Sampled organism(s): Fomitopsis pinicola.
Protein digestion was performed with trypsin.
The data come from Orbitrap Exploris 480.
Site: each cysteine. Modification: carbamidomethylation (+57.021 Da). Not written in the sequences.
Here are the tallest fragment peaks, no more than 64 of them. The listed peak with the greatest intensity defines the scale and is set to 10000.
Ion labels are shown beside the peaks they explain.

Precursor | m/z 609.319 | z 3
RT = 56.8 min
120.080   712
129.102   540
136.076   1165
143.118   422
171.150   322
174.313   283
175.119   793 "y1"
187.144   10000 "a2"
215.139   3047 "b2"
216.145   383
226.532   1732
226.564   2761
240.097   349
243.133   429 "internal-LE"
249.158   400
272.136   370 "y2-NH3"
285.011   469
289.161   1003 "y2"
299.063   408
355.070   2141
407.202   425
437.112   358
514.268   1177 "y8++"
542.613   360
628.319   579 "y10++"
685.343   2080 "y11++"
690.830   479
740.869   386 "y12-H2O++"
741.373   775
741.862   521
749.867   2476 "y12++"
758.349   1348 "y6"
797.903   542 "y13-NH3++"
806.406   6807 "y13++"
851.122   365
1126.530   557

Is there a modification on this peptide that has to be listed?
None to report.

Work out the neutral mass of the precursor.
That works out to 1824.935 Da: (m/z − 1.00728) × 3.

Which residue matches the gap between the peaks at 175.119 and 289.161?
With a residue mass of 114.043, asparagine (N) matches the gap of 114.042.

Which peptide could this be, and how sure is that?
TILENLDRIPNEENR
Confidence: 0.99

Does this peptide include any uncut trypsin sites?
The missed-cleavage count is 1, with no cut after R8.

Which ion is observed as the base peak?
m/z 187.144: a2, the first 2 residues (TI), charge 1+, minus CO.